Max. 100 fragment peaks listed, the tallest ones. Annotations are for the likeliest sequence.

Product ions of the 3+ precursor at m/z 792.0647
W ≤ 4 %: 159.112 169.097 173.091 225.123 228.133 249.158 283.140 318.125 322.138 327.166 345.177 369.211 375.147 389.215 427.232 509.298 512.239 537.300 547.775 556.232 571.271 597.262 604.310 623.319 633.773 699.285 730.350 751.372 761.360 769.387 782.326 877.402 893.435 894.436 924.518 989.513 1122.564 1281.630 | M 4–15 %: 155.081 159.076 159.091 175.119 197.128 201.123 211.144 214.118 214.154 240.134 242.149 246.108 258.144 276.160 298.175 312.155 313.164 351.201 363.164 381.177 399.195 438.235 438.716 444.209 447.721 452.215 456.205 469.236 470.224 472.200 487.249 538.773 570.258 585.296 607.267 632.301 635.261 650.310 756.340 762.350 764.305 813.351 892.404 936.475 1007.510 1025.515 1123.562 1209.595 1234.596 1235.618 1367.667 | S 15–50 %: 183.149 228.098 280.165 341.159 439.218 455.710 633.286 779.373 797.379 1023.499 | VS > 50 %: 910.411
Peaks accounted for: internal PG 155.08; internal SA 159.08; W immonium 159.09; internal PI-CO 183.15; internal LS 201.12; internal PI 211.14; a2 214.15; b2-NH3 225.12; internal SSA-H2O 228.10; b2 242.15; internal SSA 246.11; y2-H2O 258.14; y2 276.16; internal PIS-H2O 280.17; internal PIS 298.18; b3-NH3 312.16; internal WM 318.13; internal SAY 322.14; internal PGW 341.16; internal SASV 345.18; internal PISA 369.21; internal GWM 375.15; y3 439.22; y7(2+) 455.71; b5-H2O 469.24; b5-NH3 470.22; internal PGWM 472.20; b5 487.25; y4 570.26; b6-H2O 632.30; b6-NH3 633.29; internal PGWMY 635.26; b6 650.31; y5 756.34; internal PGWMYE 764.31; a7 769.39; b7-H2O 779.37; b7 797.38; y6 813.35; b8-NH3 877.40; y7-H2O 892.40; b8 894.44; y7 910.41; b9-H2O 989.51; b9 1007.51; y8 1023.50; y9 1122.56; y20(2+) 1123.56; y10 1209.60; b12-H2O 1234.60; y12 1367.67
Assignment: QLSSAYFPISASVIPGWMYEK [secure]
Formula: C112H164N24O31S
Theoretical neutral mass: 2373.1715 Da
Mass error: +0.3 ppm
Intensity explained: 72%
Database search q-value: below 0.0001
Source protein: Aminotransferase, class III family (SPO1166, Q5LU89)
Position in protein: 275-295
Species: Ruegeria pomeroyi
Neutral mass: 2373.172 Da
Residues whose order the peaks leave open: S3-A5, S10-A11, E20-K21

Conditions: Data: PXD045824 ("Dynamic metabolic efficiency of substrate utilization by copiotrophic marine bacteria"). Species in the dataset: Alteromonas macleodii and Ruegeria pomeroyi DSS-3. Experimental condition: strain: DSS-3; material: cells; medium: acetate. Digestion: trypsin. The instrument in this experiment was Orbitrap Fusion.